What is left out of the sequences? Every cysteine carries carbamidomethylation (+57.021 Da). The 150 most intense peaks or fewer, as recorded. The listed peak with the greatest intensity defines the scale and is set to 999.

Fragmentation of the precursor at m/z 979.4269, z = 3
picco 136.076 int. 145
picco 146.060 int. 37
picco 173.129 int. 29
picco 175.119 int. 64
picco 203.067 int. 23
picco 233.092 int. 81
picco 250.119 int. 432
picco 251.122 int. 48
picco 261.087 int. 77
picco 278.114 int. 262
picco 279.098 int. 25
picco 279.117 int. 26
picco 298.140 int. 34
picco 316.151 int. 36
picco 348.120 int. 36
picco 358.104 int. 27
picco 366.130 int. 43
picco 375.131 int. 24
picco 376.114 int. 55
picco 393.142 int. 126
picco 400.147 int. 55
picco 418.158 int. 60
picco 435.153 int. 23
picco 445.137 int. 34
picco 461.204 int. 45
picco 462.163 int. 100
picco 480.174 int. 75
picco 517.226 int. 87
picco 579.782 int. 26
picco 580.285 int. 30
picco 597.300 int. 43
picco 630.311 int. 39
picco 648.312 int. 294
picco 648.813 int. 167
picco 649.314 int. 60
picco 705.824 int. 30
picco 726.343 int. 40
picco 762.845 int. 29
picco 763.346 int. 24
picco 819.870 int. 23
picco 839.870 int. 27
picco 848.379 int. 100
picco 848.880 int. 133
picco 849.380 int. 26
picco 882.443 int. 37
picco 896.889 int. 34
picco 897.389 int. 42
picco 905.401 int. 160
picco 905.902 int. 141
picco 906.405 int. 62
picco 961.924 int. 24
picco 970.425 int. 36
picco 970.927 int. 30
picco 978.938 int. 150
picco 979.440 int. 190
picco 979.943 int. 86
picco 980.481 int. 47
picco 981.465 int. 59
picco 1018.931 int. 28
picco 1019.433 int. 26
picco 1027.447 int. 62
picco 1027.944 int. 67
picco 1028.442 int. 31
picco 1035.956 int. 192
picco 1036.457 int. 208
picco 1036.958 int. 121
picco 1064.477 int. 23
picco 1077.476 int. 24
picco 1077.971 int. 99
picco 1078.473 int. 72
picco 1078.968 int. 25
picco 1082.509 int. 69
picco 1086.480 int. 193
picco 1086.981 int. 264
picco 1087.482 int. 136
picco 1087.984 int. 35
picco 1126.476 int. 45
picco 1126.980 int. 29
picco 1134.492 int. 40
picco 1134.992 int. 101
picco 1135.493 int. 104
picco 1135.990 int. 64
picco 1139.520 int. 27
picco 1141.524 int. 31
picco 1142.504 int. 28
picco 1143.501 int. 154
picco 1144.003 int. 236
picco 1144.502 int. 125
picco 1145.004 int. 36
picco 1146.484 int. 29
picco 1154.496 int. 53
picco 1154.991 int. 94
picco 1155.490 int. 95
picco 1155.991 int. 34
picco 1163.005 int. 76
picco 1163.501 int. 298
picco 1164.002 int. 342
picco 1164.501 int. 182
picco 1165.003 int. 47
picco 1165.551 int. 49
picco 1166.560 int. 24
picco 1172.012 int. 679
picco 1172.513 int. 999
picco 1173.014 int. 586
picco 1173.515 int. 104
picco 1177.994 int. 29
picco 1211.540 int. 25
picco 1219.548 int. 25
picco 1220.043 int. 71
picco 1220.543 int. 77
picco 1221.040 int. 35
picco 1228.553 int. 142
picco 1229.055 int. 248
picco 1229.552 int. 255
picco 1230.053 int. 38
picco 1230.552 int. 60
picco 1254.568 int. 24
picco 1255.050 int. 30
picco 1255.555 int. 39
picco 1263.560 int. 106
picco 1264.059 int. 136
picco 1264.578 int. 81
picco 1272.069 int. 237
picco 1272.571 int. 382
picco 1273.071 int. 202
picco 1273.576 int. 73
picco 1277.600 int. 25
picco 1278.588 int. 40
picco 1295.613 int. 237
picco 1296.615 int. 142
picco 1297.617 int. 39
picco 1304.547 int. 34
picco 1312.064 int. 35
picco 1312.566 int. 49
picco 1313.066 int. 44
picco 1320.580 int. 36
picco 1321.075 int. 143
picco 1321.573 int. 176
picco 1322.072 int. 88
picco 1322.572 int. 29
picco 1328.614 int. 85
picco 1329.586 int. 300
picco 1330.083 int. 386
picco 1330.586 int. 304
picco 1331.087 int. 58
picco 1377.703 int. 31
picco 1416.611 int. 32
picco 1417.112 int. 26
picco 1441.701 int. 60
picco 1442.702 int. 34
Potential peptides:
1. NYDSLGNTNFNGNNDHFEREFSSTR via the M+1 peak [strong]
Modifications: none; Calculated monoisotopic mass: 2934.2553 Da; Share of listed intensity explained: 84%
What each peak is: 175.119 y1+; 597.300 y5+; 726.343 y6+; 882.443 y7+; 579.782 y9++; 1295.613 y10+; 648.312 y10++; 705.824 y11++; 762.845 y12++; 819.870 y13++; 848.379 y14++; 905.401 y15++; 1035.956 y17++; 1086.480 y18++; 1143.501 y19++; 1172.012 y20++; 1228.553 y21++; 1272.069 y22++; 1329.586 y23++; 278.114 b2+; 393.142 b3+; 480.174 b4+; 1126.476 b10+; 1141.524 y9-NH3+; 1277.600 y10-H2O+; 1278.588 y10-NH3+; 839.870 y14-NH3++; 896.889 y15-NH3++; 970.425 y16-NH3++; 1077.476 y18-H2O++; 1077.971 y18-NH3++; 1134.492 y19-H2O++; 1134.992 y19-NH3++; 1163.005 y20-H2O++; 1163.501 y20-NH3++; 1219.548 y21-H2O++; 1220.043 y21-NH3++; 1263.560 y22-NH3++; 1320.580 y23-H2O++; 1321.075 y23-NH3++; 261.087 b2-NH3+; 375.131 b3-H2O+; 376.114 b3-NH3+; 462.163 b4-H2O+; 250.119 a2+; 203.067 int. DS; 279.098 int. YD; 298.140 int. DSL-H2O; 316.151 int. DSL; 348.120 int. YDS-H2O; 366.130 int. YDS; 136.076 Imm-Y; 251.122 a2+ isotope; 279.117 b2+ isotope; 580.285 y9++ isotope; 648.813 y10++ isotope; 649.314 y10++ 2nd isotope; 763.346 y12++ isotope; 848.880 y14++ isotope; 849.380 y14++ 2nd isotope; 897.389 y15-NH3++ isotope; 905.902 y15++ isotope; 906.405 y15++ 2nd isotope; 970.927 y16-NH3++ isotope; 1036.457 y17++ isotope; 1036.958 y17++ 2nd isotope; 1078.473 y18-NH3++ isotope; 1078.968 y18-NH3++ 2nd isotope; 1086.981 y18++ isotope; 1087.482 y18++ 2nd isotope; 1087.984 y18++ 3rd isotope; 1135.493 y19-NH3++ isotope; 1135.990 y19-NH3++ 2nd isotope; 1144.003 y19++ isotope; 1144.502 y19++ 2nd isotope; 1145.004 y19++ 3rd isotope; 1164.002 y20-NH3++ isotope; 1164.501 y20-NH3++ 2nd isotope; 1165.003 y20-NH3++ 3rd isotope; 1172.513 y20++ isotope; 1173.014 y20++ 2nd isotope; 1173.515 y20++ 3rd isotope; 1220.543 y21-NH3++ isotope; 1221.040 y21-NH3++ 2nd isotope; 1229.055 y21++ isotope; 1229.552 y21++ 2nd isotope; 1230.053 y21++ 3rd isotope; 1264.059 y22-NH3++ isotope; 1264.578 y22-NH3++ 2nd isotope; 1272.571 y22++ isotope; 1273.071 y22++ 2nd isotope; 1273.576 y22++ 3rd isotope; 1296.615 y10+ isotope; 1297.617 y10+ 2nd isotope; 1321.573 y23-NH3++ isotope; 1322.072 y23-NH3++ 2nd isotope; 1322.572 y23-NH3++ 3rd isotope; 1330.083 y23++ isotope; 1330.586 y23++ 2nd isotope; 1331.087 y23++ 3rd isotope

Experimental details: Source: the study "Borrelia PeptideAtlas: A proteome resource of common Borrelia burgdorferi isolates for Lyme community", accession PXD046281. The specimen is from Borreliella burgdorferi. The sample: run type: fraction series; strain: B31-5A4; extract: total proteome, high pH reversed-phase fractionation; fraction: fraction 13.